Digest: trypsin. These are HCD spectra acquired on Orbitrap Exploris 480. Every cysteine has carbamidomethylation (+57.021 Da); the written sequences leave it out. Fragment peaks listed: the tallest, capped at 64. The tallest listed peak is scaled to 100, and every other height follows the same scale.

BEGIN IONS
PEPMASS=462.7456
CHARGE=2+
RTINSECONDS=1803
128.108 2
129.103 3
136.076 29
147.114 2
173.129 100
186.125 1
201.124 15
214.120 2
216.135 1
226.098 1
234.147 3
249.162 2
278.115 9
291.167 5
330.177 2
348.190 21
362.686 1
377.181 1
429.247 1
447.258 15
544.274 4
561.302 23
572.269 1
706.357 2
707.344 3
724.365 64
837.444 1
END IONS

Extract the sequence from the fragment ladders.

Charge 2+ and m/z 462.7456 put the neutral mass of the precursor at 923.477 Da.

The y series goes from the C-terminus, and its starting value is water plus a proton (19.018):
y1 147.114: +128.096 = K
y2 234.147: +87.033 = S
y3 291.167: +57.020 = G
y4 348.190: +57.023 = G
y5 447.258: +99.068 = V
y6 561.302: +114.044 = N
y7 724.365: +163.063 = Y
y8 837.444: +113.079 = L/I
Delta mass, final y ion to intact peptide (MH+): 87.04 = S

SLYNVGGSK, calculated mass 923.471 Da, is the peptide that was matched. These steps cannot tell L from I.

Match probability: 0.99
What each peak is: y1-18 = 129.103; Y immonium = 136.076; y1 = 147.114; a2 = 173.129; internal-NV-28 = 186.125; b2 = 201.124; internal-NV = 214.120; y2-18 = 216.135; y2 = 234.147; internal-YN = 278.115; y3 = 291.167; y4-18 = 330.177; y4 = 348.190; y7^2+ = 362.686; internal-YNV = 377.181; y5-18 = 429.247; y5 = 447.258; y6-17 = 544.274; y6 = 561.302; y7-18 = 706.357; y7-17 = 707.344; y7 = 724.365; y8 = 837.444